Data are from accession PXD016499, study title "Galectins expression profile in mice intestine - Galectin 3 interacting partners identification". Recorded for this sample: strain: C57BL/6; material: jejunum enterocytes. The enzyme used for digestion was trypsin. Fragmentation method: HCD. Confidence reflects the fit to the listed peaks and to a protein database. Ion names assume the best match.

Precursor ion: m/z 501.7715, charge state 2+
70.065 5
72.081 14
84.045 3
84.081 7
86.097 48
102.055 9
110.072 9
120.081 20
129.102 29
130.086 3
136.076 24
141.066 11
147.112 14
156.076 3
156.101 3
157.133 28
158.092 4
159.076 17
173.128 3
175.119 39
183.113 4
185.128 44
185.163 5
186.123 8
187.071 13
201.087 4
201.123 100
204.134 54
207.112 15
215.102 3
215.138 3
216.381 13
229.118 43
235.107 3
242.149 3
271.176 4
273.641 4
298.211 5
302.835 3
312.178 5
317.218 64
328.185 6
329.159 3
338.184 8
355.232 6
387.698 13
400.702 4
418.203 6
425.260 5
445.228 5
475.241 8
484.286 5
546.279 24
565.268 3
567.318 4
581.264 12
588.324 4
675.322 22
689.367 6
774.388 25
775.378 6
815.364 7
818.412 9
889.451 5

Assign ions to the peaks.
immonium E-H2O	84.045
immonium L/I	86.097
immonium E	102.055
immonium H	110.072
immonium Y	136.076
a2	157.133
y1-NH3	158.092
y1	175.119
b2	185.128
y2	312.178
y6-H2O^2	400.702
y3	425.260
y7^2	445.228
y4	588.324
y5	689.367
y6	818.412
y7	889.451

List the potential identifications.
LAETYLHR - 99%

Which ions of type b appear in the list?
b2.

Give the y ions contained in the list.
y1, y2, y3, y4, y5, y6 and y7.